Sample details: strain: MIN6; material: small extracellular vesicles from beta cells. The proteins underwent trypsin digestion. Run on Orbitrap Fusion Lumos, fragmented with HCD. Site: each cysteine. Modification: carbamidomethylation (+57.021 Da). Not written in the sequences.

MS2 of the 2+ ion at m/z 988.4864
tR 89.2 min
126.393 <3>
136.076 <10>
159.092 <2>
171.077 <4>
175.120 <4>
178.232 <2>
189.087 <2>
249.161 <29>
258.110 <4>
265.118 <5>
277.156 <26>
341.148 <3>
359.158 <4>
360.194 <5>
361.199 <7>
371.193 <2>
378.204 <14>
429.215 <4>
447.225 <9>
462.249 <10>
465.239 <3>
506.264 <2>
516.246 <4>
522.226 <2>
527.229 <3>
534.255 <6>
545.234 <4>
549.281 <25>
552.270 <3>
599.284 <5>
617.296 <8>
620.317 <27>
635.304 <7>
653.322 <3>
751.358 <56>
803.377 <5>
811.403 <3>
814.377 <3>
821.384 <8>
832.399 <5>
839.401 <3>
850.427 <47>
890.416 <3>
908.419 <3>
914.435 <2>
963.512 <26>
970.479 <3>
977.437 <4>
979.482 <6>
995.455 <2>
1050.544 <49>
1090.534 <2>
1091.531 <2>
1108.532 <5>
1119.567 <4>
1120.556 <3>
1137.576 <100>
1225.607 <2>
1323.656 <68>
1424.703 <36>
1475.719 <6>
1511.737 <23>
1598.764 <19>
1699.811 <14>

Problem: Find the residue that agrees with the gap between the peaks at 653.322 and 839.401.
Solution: It works out to 186.079, which fits tryptophan (W) (residue mass 186.079).

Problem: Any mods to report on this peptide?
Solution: None to report.

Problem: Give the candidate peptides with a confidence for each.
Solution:
#1 LYTSSTWSSLVMASTWR	99%

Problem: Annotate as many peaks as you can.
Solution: 136.076 Y immonium, 159.092 W immonium, 171.077 internal TS-H2O, 175.120 y1, 189.087 internal TS, 249.161 a2, 265.118 internal YT, 277.156 b2, 360.194 b3-H2O, 361.199 y2, 378.204 b3, 447.225 b4-H2O, 462.249 y3, 465.239 b4, 534.255 b5-H2O, 549.281 y4, 552.270 b5, 620.317 y5, 635.304 b6-H2O, 653.322 b6, 751.358 y6, 811.403 a7, 821.384 b7-H2O, 839.401 b7, 850.427 y7, 908.419 b8-H2O, 963.512 y8, 979.482 precursor-H2O++, 995.455 b9-H2O, 1050.544 y9, 1108.532 b10-H2O, 1119.567 y10-H2O, 1120.556 y10-NH3, 1137.576 y10, 1225.607 b11, 1323.656 y11, 1424.703 y12, 1511.737 y13, 1598.764 y14, 1699.811 y15